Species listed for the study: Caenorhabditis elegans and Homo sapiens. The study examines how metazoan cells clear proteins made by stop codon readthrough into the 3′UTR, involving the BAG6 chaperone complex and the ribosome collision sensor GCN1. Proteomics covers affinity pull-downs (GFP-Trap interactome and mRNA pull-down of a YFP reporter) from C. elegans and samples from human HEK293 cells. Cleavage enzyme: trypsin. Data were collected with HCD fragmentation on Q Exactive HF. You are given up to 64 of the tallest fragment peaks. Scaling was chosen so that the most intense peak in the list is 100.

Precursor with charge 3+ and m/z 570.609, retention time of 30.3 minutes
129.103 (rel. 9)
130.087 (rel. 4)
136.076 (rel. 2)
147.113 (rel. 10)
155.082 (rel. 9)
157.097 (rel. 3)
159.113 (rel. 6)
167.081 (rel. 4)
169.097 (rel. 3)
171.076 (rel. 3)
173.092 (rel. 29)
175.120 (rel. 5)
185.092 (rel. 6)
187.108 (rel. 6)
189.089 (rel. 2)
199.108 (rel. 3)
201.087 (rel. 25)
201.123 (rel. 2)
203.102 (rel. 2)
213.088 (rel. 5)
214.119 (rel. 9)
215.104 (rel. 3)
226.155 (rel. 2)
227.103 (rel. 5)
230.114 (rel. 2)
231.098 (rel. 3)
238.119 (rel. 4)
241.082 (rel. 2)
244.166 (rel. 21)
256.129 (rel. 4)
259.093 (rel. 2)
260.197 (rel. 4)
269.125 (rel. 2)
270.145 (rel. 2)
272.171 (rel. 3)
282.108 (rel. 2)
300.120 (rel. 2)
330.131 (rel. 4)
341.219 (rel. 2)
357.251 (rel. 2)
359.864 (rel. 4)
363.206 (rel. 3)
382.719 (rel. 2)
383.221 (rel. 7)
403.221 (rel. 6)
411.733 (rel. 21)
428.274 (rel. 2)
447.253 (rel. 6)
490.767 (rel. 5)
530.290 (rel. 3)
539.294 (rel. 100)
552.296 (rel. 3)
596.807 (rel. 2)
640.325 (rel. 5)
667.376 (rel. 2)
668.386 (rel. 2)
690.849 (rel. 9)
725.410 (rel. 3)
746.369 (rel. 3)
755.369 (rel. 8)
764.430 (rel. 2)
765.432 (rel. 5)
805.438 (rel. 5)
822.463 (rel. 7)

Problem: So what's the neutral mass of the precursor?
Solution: By the relation M = (m/z − 1.00728) × 3, M is 1708.805 Da.

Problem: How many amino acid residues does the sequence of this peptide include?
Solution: Number of residues: 16.

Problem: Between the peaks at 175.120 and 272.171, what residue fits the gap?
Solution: Between the peaks lies a gap of 97.051, matching proline (P), for which the residue mass is 97.053.

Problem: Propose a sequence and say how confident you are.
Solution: AEETSDPSAPPAERPR (99%)

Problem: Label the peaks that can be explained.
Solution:
157.097 → internal PS-CO
167.081 → internal PS-H2O
169.097 → internal AP
171.076 → internal TS-H2O
173.092 → a2+
175.120 → y1+
185.092 → internal PS
189.089 → internal TS
201.087 → b2+
203.102 → internal ET-CO
213.088 → internal DP
231.098 → internal ET
238.119 → internal PSA-H2O
241.082 → internal EE-H2O
256.129 → internal PSA
259.093 → internal EE
272.171 → y2+
282.108 → internal SDP-H2O
300.120 → internal SDP
330.131 → b3+
363.206 → y6++
403.221 → y7-NH3++
411.733 → y7++
428.274 → y3+
447.253 → y8++
490.767 → y9++
530.290 → y10-H2O++
539.294 → y10++
596.807 → y11++
640.325 → y12++
690.849 → y13++
725.410 → y6+
746.369 → y14-H2O++
755.369 → y14++
805.438 → y7-NH3+
822.463 → y7+

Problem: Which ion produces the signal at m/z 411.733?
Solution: Ion y7++ is the peak at m/z 411.733: the last 7 residues (PPAERPR), charge 2+.